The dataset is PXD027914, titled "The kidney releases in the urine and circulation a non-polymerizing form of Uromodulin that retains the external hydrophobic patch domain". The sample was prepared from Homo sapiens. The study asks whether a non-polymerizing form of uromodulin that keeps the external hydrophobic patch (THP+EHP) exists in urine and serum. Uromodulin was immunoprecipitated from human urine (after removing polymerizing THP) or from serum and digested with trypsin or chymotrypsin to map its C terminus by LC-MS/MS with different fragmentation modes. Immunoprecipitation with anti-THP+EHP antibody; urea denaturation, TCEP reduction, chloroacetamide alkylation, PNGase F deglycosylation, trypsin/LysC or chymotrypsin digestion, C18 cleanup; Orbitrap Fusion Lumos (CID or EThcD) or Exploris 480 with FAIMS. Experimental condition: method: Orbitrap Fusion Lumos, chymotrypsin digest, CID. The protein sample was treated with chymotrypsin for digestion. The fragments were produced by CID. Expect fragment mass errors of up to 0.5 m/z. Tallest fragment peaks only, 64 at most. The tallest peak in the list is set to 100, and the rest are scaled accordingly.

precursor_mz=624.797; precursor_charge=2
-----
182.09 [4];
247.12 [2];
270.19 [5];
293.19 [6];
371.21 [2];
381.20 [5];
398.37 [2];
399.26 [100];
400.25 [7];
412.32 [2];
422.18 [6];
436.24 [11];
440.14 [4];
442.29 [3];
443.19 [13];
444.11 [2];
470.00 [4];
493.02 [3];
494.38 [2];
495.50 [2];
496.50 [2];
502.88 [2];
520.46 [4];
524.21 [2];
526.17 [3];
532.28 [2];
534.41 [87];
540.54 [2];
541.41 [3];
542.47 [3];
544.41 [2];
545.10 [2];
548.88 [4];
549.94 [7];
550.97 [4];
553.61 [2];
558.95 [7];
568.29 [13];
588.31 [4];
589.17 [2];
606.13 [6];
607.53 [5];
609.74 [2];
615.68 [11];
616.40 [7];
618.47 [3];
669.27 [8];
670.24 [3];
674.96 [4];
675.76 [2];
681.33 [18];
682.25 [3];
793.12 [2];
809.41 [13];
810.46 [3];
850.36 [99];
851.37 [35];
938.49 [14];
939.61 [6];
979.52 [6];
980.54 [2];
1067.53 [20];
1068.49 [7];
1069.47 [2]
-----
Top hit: RLEPGQQEEY
P(correct): 99%
Calculated monoisotopic mass: 1247.5782 Da; Matched intensity: 77%; Neutral mass: 1247.579 Da; Order not shown by the fragments: R1-L2, P4-Q6
Fragment assignments:
mz,ion
182.09,y1
270.19,b2
293.19,y2-H2O
371.21,a3
381.20,b3-H2O
399.26,b3
400.25,b3 M+1
422.18,y3-H2O
440.14,y3
534.41,b9²⁺
568.29,y4
615.68,precursor-H2O²⁺
681.33,b6
682.25,b6 M+1
809.41,b7
810.46,b7 M+1
850.36,y7
851.37,y7 M+1
938.49,b8
939.61,b8 M+1
979.52,y8
980.54,y8 M+1
1067.53,b9
1068.49,b9 M+1